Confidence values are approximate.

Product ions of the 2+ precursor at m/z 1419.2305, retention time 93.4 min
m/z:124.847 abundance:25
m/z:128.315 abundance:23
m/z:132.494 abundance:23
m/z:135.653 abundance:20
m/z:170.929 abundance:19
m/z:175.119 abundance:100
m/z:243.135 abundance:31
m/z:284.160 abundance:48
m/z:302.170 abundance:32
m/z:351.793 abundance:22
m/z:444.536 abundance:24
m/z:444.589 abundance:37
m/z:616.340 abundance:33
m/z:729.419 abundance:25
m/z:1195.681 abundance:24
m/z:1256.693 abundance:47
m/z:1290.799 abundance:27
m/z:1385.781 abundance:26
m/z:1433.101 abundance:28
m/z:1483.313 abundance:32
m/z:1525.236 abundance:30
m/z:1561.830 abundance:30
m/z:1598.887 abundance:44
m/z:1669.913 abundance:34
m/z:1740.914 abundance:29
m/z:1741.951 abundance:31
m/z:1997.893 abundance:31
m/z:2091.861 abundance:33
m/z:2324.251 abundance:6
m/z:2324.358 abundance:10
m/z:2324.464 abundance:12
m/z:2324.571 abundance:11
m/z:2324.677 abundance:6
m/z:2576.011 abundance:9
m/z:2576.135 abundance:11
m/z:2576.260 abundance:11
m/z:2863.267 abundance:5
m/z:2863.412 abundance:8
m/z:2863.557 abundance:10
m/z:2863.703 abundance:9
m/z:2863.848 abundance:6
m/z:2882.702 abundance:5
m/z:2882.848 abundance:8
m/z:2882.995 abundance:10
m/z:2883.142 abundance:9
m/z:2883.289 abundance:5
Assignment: LSTISSEDYTAAGGVDSIVEILNLVDR
Match probability: 60%
Also possible: LSTLSSEDYTAAGGVESIVDILNLVDR 25%
Precursor neutral mass: 2836.446 Da
Labelled peaks, taking the likeliest candidate:
- y1, 175.12
- b3-18, 284.16
- b3, 302.17
- y5, 616.34
- y6, 729.42
- y12, 1385.78
- y15, 1598.89
- y16, 1669.91

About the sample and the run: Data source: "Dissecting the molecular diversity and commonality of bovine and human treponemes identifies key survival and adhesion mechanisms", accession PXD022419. The sample: material: cell pellet. The protease here was trypsin. Spectra were acquired on Q Exactive.